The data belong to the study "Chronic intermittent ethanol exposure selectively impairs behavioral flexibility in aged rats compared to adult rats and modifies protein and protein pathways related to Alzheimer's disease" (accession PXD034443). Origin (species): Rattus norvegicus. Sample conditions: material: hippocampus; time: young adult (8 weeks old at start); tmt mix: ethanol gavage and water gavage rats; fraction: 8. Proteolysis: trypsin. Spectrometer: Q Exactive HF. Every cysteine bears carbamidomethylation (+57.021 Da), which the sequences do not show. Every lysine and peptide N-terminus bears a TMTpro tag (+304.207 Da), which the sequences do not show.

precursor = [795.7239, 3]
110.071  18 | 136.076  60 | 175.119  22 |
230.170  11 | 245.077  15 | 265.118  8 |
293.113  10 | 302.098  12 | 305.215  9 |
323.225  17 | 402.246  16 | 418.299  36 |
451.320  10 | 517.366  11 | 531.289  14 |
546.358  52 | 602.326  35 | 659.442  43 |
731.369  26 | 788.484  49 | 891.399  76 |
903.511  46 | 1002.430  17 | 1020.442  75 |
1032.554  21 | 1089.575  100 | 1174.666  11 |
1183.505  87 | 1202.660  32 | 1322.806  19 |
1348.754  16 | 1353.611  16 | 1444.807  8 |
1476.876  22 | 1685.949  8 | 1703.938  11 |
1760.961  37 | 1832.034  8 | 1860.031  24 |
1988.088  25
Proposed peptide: IQLEDEGLYECEAENIR
Confidence: 0.99
Formula: C95[13C]7H162N24[15N]2O37S | Intensity explained: 78% | Cleavages seen: 15 of 16 | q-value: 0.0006 | Measured neutral mass: 2384.150 Da
Interpreted peaks: 175.12 [y(1)], 402.25 [y(3)], 531.29 [y(4)], 602.33 [y(5)], 731.37 [y(6)], 891.40 [y(7)], 1020.44 [y(8)], 1183.51 [y(9)], 1353.61 [y(11)], 418.30 [b(1)], 546.36 [b(2)], 659.44 [b(3)], 788.48 [b(4)], 903.51 [b(5)], 1032.55 [b(6)], 1089.58 [b(7)], 1202.66 [b(8)], 1002.43 [y(8)-H2O], 1174.67 [a(8)], 245.08 [int ED], 265.12 [int YE-CO], 293.11 [int YE], 302.10 [int DEG], 136.08 [immonium Y], 305.22 [intact tag]